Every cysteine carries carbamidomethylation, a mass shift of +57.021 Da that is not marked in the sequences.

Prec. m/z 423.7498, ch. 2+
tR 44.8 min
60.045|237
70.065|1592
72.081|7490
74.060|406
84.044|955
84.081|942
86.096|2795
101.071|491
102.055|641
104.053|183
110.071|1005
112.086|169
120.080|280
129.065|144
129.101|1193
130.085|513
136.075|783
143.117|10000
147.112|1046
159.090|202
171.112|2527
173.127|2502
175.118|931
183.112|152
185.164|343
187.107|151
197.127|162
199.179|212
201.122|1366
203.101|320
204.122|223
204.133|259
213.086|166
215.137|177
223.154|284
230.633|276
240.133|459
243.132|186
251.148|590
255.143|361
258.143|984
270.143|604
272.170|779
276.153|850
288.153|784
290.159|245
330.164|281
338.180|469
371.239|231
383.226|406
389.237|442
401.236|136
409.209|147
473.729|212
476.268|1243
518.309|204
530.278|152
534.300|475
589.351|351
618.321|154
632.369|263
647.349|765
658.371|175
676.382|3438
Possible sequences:
1. AVSLSLEK (confident, 99%)
Mods: none
Explained intensity: 75%
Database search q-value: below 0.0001
Protein match: Fetuin B (LOC115591718, A0A671VS13)
Organism: Sparus aurata
Fragment annotation:
60.045  imm. S
72.081  imm. V
84.044  imm. E-H2O
84.081  imm. K-NH3
86.096  imm. L/I
102.055  imm. E
129.101  y1-H2O
130.085  y1-NH3
143.117  a2
147.112  y1
171.112  b2
173.127  internal-SL-CO
183.112  internal-SL-H2O
187.107  internal-VS
201.122  internal-SL
215.137  internal-LE-CO
240.133  b3-H2O
243.132  internal-LE
258.143  b3
270.143  internal-SLS-H2O
276.153  y2
288.153  internal-SLS
330.164  internal-SLE
389.237  y3
401.236  internal-SLSL
476.268  y4
589.351  y5
658.371  y6-H2O
676.382  y6

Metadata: Sampled organism(s): Sparus aurata. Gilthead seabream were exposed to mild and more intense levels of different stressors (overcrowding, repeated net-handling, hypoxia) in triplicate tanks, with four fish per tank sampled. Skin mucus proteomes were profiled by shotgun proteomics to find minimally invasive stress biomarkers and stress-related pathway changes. Skin mucus diluted, solubilised with DTT/EDTA buffer, cleaned up with a 2D clean-up kit, SP3 preparation, trypsin/LysC digestion; nanoLC C18 (50 cm) on Q Exactive, positive DDA top-10 HCD. Recorded for this sample: material: skin mucus; treatment: hypoxia. Proteolysis: trypsin. Instrument: Q Exactive.